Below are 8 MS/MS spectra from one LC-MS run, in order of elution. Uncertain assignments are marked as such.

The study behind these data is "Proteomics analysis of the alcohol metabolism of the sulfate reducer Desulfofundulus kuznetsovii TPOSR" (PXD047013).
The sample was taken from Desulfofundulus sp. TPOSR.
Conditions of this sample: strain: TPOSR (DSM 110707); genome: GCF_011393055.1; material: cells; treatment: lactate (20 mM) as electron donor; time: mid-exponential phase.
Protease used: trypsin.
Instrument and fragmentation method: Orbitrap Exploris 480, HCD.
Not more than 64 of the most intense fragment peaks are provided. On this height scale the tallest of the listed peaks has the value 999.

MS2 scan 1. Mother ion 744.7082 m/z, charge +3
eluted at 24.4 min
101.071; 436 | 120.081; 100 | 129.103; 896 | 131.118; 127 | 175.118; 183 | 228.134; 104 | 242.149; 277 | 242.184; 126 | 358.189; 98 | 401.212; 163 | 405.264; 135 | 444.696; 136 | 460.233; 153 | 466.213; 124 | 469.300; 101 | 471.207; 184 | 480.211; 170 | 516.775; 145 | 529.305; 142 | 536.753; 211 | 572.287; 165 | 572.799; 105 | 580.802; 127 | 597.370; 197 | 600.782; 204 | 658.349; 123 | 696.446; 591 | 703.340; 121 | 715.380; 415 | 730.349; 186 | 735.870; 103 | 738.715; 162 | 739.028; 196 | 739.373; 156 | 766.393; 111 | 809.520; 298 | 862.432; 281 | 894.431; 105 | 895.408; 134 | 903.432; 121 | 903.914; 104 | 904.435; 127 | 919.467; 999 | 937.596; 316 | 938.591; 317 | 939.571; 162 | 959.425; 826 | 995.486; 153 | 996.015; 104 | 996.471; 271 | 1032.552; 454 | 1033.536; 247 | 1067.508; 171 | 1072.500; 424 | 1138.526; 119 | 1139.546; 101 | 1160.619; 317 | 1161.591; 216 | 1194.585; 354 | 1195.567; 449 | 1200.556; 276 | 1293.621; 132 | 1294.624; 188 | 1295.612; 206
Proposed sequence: T[-18.0106]PERDGYSAIQLGFGEKPER [very low]; or TPERDGYS[-18.0106]AIQLGFGEKPER [very low]; or TPERD[-18.0106]GYSAIQLGFGEKPER [very low]; or TPE[-18.0106]RDGYSAIQLGFGEKPER [very low]
Protein match: Large ribosomal subunit protein uL3 (rplC, A0A1M6G7L0)
Precursor neutral mass: 2231.103 Da
Peak labels, assuming the first:
101.071; 436 = Imm-Q | 120.081; 100 = Imm-F | 129.103; 896 = unknown | 131.118; 127 = unknown | 175.118; 183 = y1 | 228.134; 104 = unknown | 242.149; 277 = int IQ | 242.184; 126 = unknown | 358.189; 98 = y6 2+ | 401.212; 163 = y3 | 405.264; 135 = unknown | 444.696; 136 = b8 2+ | 460.233; 153 = y8 2+ | 466.213; 124 = unknown | 469.300; 101 = unknown | 471.207; 184 = b9-H2O 2+ | 480.211; 170 = b9 2+ | 516.775; 145 = y9 2+ | 529.305; 142 = y4 | 536.753; 211 = b10 2+ | 572.287; 165 = y10-NH3 2+ | 572.799; 105 = unknown | 580.802; 127 = y10 2+ | 597.370; 197 = unknown | 600.782; 204 = b11 2+ | 658.349; 123 = y5 | 696.446; 591 = unknown | 703.340; 121 = unknown | 715.380; 415 = y6 | 730.349; 186 = unknown | 735.870; 103 = unknown | 738.715; 162 = unknown | 739.028; 196 = precursor-NH3 3+ | 739.373; 156 = unknown | 766.393; 111 = unknown | 809.520; 298 = unknown | 862.432; 281 = y7 | 894.431; 105 = unknown | 895.408; 134 = unknown | 903.432; 121 = unknown | 903.914; 104 = unknown | 904.435; 127 = unknown | 919.467; 999 = y8 | 937.596; 316 = unknown | 938.591; 317 = unknown | 939.571; 162 = unknown | 959.425; 826 = b9 | 995.486; 153 = unknown | 996.015; 104 = unknown | 996.471; 271 = unknown | 1032.552; 454 = y9 | 1033.536; 247 = unknown | 1067.508; 171 = unknown | 1072.500; 424 = b10 | 1138.526; 119 = unknown | 1139.546; 101 = unknown | 1160.619; 317 = y10 | 1161.591; 216 = unknown | 1194.585; 354 = unknown | 1195.567; 449 = unknown | 1200.556; 276 = b11 | 1293.621; 132 = unknown | 1294.624; 188 = unknown | 1295.612; 206 = unknown

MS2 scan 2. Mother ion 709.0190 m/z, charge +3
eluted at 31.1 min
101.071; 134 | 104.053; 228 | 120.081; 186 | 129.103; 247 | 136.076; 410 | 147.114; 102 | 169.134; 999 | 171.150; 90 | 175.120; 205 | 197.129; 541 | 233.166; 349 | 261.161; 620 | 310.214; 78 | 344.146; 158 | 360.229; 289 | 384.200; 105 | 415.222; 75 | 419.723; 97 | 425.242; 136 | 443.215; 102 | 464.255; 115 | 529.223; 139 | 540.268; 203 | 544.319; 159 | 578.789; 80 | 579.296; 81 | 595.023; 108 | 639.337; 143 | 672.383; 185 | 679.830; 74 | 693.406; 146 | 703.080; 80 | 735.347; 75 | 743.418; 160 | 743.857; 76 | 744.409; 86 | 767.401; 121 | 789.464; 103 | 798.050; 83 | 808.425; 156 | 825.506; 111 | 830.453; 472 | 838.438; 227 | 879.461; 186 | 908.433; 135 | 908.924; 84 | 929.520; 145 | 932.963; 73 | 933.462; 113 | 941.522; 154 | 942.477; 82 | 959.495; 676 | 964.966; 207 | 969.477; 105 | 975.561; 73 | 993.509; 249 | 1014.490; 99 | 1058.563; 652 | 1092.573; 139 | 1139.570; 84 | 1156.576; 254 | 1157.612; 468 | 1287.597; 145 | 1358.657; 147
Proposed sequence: unidentified
Precursor neutral mass: 2124.035 Da

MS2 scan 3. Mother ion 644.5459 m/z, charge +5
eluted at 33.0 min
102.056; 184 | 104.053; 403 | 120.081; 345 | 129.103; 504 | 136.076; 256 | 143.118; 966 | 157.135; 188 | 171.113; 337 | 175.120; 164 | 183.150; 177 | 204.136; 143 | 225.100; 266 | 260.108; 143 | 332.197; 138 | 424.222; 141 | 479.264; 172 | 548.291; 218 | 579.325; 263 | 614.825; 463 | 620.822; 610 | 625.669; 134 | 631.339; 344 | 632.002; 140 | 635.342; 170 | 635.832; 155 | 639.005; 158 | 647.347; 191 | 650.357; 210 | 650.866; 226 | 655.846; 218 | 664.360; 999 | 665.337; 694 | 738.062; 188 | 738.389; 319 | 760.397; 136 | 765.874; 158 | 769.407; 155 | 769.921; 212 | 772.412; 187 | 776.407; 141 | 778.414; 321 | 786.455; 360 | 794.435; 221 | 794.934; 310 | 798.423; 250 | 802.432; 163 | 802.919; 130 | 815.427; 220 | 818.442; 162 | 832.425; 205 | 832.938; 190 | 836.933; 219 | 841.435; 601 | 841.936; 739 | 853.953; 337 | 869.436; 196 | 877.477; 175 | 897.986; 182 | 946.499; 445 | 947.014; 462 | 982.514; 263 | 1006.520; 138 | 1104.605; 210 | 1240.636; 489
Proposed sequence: GIEDAKKNMIQVPLSGT[-18.0106]TIPHEVIGEFGAGK [very low]; or GIEDAKKNMIQVPLSGTT[-18.0106]IPHEVIGEFGAGK [very low]
Precursor neutral mass: 3217.693 Da
Peak labels, assuming the first:
102.056; 184 = Imm-E | 104.053; 403 = Imm-M | 120.081; 345 = Imm-F | 129.103; 504 = y1-H2O | 136.076; 256 = unknown | 143.118; 966 = a2 | 157.135; 188 = unknown | 171.113; 337 = b2 | 175.120; 164 = unknown | 183.150; 177 = unknown | 204.136; 143 = y2 | 225.100; 266 = unknown | 260.108; 143 = unknown | 332.197; 138 = y4 | 424.222; 141 = unknown | 479.264; 172 = y5 | 548.291; 218 = unknown | 579.325; 263 = unknown | 614.825; 463 = b11 2+ | 620.822; 610 = y12 2+ | 625.669; 134 = unknown | 631.339; 344 = y19 3+ | 632.002; 140 = unknown | 635.342; 170 = unknown | 635.832; 155 = unknown | 639.005; 158 = unknown | 647.347; 191 = unknown | 650.357; 210 = unknown | 650.866; 226 = unknown | 655.846; 218 = b12-NH3 2+ | 664.360; 999 = b12 2+ | 665.337; 694 = y7 | 738.062; 188 = unknown | 738.389; 319 = b21 3+ | 760.397; 136 = y8-H2O | 765.874; 158 = unknown | 769.407; 155 = y15 2+ | 769.921; 212 = unknown | 772.412; 187 = unknown | 776.407; 141 = unknown | 778.414; 321 = y8 | 786.455; 360 = unknown | 794.435; 221 = unknown | 794.934; 310 = unknown | 798.423; 250 = unknown | 802.432; 163 = unknown | 802.919; 130 = unknown | 815.427; 220 = unknown | 818.442; 162 = unknown | 832.425; 205 = y17-H2O 2+ | 832.938; 190 = b16-NH3 2+ | 836.933; 219 = unknown | 841.435; 601 = unknown | 841.936; 739 = unknown | 853.953; 337 = unknown | 869.436; 196 = unknown | 877.477; 175 = y9 | 897.986; 182 = y18 2+ | 946.499; 445 = y19 2+ | 947.014; 462 = unknown | 982.514; 263 = unknown | 1006.520; 138 = y10 | 1104.605; 210 = unknown | 1240.636; 489 = y12

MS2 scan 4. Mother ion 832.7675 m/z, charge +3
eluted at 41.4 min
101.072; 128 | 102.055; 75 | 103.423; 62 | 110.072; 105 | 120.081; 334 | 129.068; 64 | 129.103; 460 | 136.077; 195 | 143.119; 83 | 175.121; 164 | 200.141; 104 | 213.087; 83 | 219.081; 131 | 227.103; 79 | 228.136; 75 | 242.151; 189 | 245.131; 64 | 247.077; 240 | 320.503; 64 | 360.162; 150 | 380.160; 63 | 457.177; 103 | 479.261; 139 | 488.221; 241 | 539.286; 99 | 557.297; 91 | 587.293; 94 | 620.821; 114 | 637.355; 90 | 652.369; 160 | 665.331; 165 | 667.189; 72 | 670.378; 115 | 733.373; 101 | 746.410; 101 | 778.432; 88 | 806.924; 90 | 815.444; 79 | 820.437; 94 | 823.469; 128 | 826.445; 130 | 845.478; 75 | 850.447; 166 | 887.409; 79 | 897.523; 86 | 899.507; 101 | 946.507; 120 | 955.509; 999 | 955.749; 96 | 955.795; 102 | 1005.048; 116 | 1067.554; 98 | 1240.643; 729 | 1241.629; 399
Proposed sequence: N[+0.9840]MIQVPLSGTTIPHEVIGEFGAGK [high]
Precursor error: +3.1 ppm
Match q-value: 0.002
Precursor neutral mass: 2495.281 Da
Peak labels:
101.072; 128 = Imm-Q | 102.055; 75 = Imm-E | 103.423; 62 = unknown | 110.072; 105 = Imm-H | 120.081; 334 = Imm-F | 129.068; 64 = int GA | 129.103; 460 = y1-H2O | 136.077; 195 = unknown | 143.119; 83 = unknown | 175.121; 164 = unknown | 200.141; 104 = int QV-CO | 213.087; 83 = unknown | 219.081; 131 = a2 | 227.103; 79 = unknown | 228.136; 75 = int QV | 242.151; 189 = int IQ | 245.131; 64 = unknown | 247.077; 240 = b2 | 320.503; 64 = unknown | 360.162; 150 = b3 | 380.160; 63 = unknown | 457.177; 103 = unknown | 479.261; 139 = y5 | 488.221; 241 = b4 | 539.286; 99 = unknown | 557.297; 91 = int PLSGTT | 587.293; 94 = b5 | 620.821; 114 = y12 2+ | 637.355; 90 = unknown | 652.369; 160 = unknown | 665.331; 165 = y7 | 667.189; 72 = unknown | 670.378; 115 = unknown | 733.373; 101 = unknown | 746.410; 101 = unknown | 778.432; 88 = unknown | 806.924; 90 = y16 2+ | 815.444; 79 = unknown | 820.437; 94 = unknown | 823.469; 128 = unknown | 826.445; 130 = unknown | 845.478; 75 = unknown | 850.447; 166 = y17 2+ | 887.409; 79 = unknown | 897.523; 86 = unknown | 899.507; 101 = unknown | 946.507; 120 = y19-H2O 2+ | 955.509; 999 = y19 2+ | 955.749; 96 = unknown | 955.795; 102 = unknown | 1005.048; 116 = y20 2+ | 1067.554; 98 = unknown | 1240.643; 729 = y12 | 1241.629; 399 = unknown

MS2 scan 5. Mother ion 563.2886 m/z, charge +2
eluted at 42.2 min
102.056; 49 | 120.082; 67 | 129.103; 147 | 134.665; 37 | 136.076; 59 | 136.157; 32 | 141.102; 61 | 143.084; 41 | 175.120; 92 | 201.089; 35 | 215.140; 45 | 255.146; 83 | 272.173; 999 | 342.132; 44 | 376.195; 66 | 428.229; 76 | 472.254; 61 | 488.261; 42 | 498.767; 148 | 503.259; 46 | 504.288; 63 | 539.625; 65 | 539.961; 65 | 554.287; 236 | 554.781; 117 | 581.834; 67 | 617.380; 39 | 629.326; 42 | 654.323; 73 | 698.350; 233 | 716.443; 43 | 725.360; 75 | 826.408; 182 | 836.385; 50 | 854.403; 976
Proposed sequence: EAARPEAEPR [very high]
Precursor error: +4.6 ppm
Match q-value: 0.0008
Protein match: Phosphoglycerate kinase (pgk, A0A1M6C497)
Precursor neutral mass: 1124.563 Da
Termini: one end was not made by the enzyme
Peak labels:
102.056; 49 = a1 | 120.082; 67 = unknown | 129.103; 147 = unknown | 134.665; 37 = unknown | 136.076; 59 = unknown | 136.157; 32 = unknown | 141.102; 61 = unknown | 143.084; 41 = int AA | 175.120; 92 = y1 | 201.089; 35 = b2 | 215.140; 45 = unknown | 255.146; 83 = y2-NH3 | 272.173; 999 = y2 | 342.132; 44 = unknown | 376.195; 66 = unknown | 428.229; 76 = b4 | 472.254; 61 = y4 | 488.261; 42 = unknown | 498.767; 148 = y9 2+ | 503.259; 46 = unknown | 504.288; 63 = unknown | 539.625; 65 = unknown | 539.961; 65 = unknown | 554.287; 236 = precursor-H2O 2+ | 554.781; 117 = unknown | 581.834; 67 = unknown | 617.380; 39 = unknown | 629.326; 42 = unknown | 654.323; 73 = b6 | 698.350; 233 = y6 | 716.443; 43 = unknown | 725.360; 75 = b7 | 826.408; 182 = a8 | 836.385; 50 = unknown | 854.403; 976 = b8

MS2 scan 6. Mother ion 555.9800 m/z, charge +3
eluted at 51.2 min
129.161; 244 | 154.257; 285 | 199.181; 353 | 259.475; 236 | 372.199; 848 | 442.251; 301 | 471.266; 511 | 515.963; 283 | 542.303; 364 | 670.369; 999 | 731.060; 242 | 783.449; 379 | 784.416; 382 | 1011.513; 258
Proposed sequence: ILEELADVLGAAVGAS[-18.0106]R [very low]
Precursor neutral mass: 1664.918 Da
Peak labels:
129.161; 244 = unknown | 154.257; 285 = unknown | 199.181; 353 = a2 | 259.475; 236 = unknown | 372.199; 848 = y4 | 442.251; 301 = unknown | 471.266; 511 = y5 | 515.963; 283 = unknown | 542.303; 364 = y6 | 670.369; 999 = y8 | 731.060; 242 = unknown | 783.449; 379 = y9 | 784.416; 382 = b7 | 1011.513; 258 = unknown

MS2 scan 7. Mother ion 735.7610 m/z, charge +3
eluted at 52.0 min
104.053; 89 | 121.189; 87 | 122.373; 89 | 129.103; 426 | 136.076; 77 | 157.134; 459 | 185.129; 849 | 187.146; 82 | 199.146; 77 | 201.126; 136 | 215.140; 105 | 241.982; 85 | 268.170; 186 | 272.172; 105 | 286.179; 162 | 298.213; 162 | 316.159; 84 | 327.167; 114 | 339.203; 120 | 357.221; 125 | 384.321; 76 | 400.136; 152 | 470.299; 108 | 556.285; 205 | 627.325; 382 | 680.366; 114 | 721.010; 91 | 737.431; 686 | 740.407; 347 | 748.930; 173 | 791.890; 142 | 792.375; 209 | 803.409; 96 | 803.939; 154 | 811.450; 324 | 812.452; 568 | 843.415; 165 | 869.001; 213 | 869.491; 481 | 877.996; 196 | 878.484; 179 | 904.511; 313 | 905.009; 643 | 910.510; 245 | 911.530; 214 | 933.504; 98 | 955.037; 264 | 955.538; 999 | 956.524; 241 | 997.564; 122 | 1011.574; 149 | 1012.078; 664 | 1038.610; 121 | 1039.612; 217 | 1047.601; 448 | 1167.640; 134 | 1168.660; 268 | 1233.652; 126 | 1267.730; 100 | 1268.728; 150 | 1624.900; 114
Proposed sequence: IALTAIQDLVEKVALAQN[-17.0265]GVR [low]; or IALTAIQDLVEKVALAQ[-17.0265]NGVR [very low]
Precursor neutral mass: 2204.261 Da
Peak labels, assuming the first:
104.053; 89 = unknown | 121.189; 87 = unknown | 122.373; 89 = unknown | 129.103; 426 = unknown | 136.076; 77 = unknown | 157.134; 459 = a2 | 185.129; 849 = b2 | 187.146; 82 = unknown | 199.146; 77 = unknown | 201.126; 136 = unknown | 215.140; 105 = unknown | 241.982; 85 = unknown | 268.170; 186 = unknown | 272.172; 105 = unknown | 286.179; 162 = int ALT | 298.213; 162 = b3 | 316.159; 84 = unknown | 327.167; 114 = unknown | 339.203; 120 = unknown | 357.221; 125 = unknown | 384.321; 76 = unknown | 400.136; 152 = unknown | 470.299; 108 = b5 | 556.285; 205 = y5 | 627.325; 382 = y6 | 680.366; 114 = unknown | 721.010; 91 = unknown | 737.431; 686 = unknown | 740.407; 347 = y7 | 748.930; 173 = unknown | 791.890; 142 = unknown | 792.375; 209 = unknown | 803.409; 96 = unknown | 803.939; 154 = unknown | 811.450; 324 = y8 | 812.452; 568 = unknown | 843.415; 165 = unknown | 869.001; 213 = unknown | 869.491; 481 = unknown | 877.996; 196 = unknown | 878.484; 179 = unknown | 904.511; 313 = unknown | 905.009; 643 = unknown | 910.510; 245 = y9 | 911.530; 214 = unknown | 933.504; 98 = unknown | 955.037; 264 = unknown | 955.538; 999 = unknown | 956.524; 241 = unknown | 997.564; 122 = unknown | 1011.574; 149 = unknown | 1012.078; 664 = unknown | 1038.610; 121 = b10 | 1039.612; 217 = unknown | 1047.601; 448 = unknown | 1167.640; 134 = unknown | 1168.660; 268 = unknown | 1233.652; 126 = unknown | 1267.730; 100 = unknown | 1268.728; 150 = unknown | 1624.900; 114 = unknown

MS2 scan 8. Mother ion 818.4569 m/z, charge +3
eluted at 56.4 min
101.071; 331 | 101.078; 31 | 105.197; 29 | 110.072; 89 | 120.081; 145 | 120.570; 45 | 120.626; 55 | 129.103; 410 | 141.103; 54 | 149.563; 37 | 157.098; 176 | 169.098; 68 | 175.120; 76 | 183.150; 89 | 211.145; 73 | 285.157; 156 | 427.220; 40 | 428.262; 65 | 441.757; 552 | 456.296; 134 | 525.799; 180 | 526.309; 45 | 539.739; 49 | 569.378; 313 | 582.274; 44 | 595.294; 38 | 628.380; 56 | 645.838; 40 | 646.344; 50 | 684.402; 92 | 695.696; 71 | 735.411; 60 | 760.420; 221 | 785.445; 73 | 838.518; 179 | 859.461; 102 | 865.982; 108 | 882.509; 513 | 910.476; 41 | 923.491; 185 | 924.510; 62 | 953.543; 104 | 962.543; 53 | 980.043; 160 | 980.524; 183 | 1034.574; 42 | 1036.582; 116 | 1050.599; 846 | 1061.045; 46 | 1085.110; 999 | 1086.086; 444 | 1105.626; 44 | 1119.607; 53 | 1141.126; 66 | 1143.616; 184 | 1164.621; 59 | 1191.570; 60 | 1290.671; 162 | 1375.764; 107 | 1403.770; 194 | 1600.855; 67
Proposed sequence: GVQPLLDAIVDFLPAPTDIPAIR plus a sodium ion in place of a proton (+21.982 Da), site not determined [high]
Protein match: Elongation factor G (fusA, A0A1M6LYS9)
Precursor neutral mass: 2452.349 Da
Peak labels:
101.071; 331 = Imm-Q | 101.078; 31 = unknown | 105.197; 29 = unknown | 110.072; 89 = unknown | 120.081; 145 = Imm-F | 120.570; 45 = unknown | 120.626; 55 = unknown | 129.103; 410 = a2 | 141.103; 54 = int PA-CO | 149.563; 37 = unknown | 157.098; 176 = b2 | 169.098; 68 = int PA | 175.120; 76 = y1 | 183.150; 89 = int PL-CO | 211.145; 73 = int PL | 285.157; 156 = b3 | 427.220; 40 = int PTDI | 428.262; 65 = unknown | 441.757; 552 = y8 2+ | 456.296; 134 = y4 | 525.799; 180 = y10 2+ | 526.309; 45 = unknown | 539.739; 49 = unknown | 569.378; 313 = y5 | 582.274; 44 = unknown | 595.294; 38 = unknown | 628.380; 56 = unknown | 645.838; 40 = unknown | 646.344; 50 = unknown | 684.402; 92 = y6 | 695.696; 71 = unknown | 735.411; 60 = unknown | 760.420; 221 = unknown | 785.445; 73 = y7 | 838.518; 179 = unknown | 859.461; 102 = unknown | 865.982; 108 = y16 2+ | 882.509; 513 = y8 | 910.476; 41 = unknown | 923.491; 185 = y17 2+ | 924.510; 62 = unknown | 953.543; 104 = y9 | 962.543; 53 = unknown | 980.043; 160 = y18 2+ | 980.524; 183 = unknown | 1034.574; 42 = unknown | 1036.582; 116 = y19 2+ | 1050.599; 846 = y10 | 1061.045; 46 = unknown | 1085.110; 999 = y20 2+ | 1086.086; 444 = unknown | 1105.626; 44 = unknown | 1119.607; 53 = unknown | 1141.126; 66 = unknown | 1143.616; 184 = b11 | 1164.621; 59 = unknown | 1191.570; 60 = unknown | 1290.671; 162 = b12 | 1375.764; 107 = a13 | 1403.770; 194 = b13 | 1600.855; 67 = unknown